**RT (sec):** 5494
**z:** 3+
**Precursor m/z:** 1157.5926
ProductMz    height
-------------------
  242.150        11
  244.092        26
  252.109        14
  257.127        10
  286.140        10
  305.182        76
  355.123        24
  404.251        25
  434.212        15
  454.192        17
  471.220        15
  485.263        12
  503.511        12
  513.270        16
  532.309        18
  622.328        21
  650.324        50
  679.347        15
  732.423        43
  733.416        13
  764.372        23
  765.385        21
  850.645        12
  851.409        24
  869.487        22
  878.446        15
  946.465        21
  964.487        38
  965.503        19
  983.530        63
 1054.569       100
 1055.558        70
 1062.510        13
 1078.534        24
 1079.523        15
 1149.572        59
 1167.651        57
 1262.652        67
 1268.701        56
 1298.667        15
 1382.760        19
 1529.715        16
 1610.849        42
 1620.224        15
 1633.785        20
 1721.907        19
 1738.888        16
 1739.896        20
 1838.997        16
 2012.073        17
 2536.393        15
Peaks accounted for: 305.182 = y3 | 404.251 = y4 | 532.309 = y5 | 732.423 = y7 | 869.487 = y8 | 983.530 = y9 | 1054.569 = y10 | 1167.651 = y11 | 1268.701 = y12 | 1610.849 = y15 | 1738.888 = y16 | 286.140 = b3 | 513.270 = b5 | 650.324 = b6 | 764.372 = b7 | 851.409 = b8 | 964.487 = b9 | 1078.534 = b10 | 1149.572 = b11 | 1262.652 = b12 | 1633.785 = b15 | 965.503 = y9-H2O | 1721.907 = y16-NH3 | 946.465 = b9-H2O | 622.328 = a6 | 242.150 = internal-LQ | 244.092 = internal-EN | 252.109 = internal-HN | 257.127 = internal-QQ | 471.220 = internal-QQDV | 733.416 = y7 isotope | 765.385 = b7 isotope | 1055.558 = y10 isotope | 1079.523 = b10 isotope | 1739.896 = y16 isotope
Putative peptide: GVENIHNSINALQQDVQDNLTIANHSLQVSAK (0.99)
Modifications: none
Calculated monoisotopic mass: 3469.7550 Da
Intensity explained: 82%

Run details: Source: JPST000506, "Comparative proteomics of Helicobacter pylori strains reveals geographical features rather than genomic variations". Sample details: organism: Helicobacter pylori. The sample was digested using trypsin.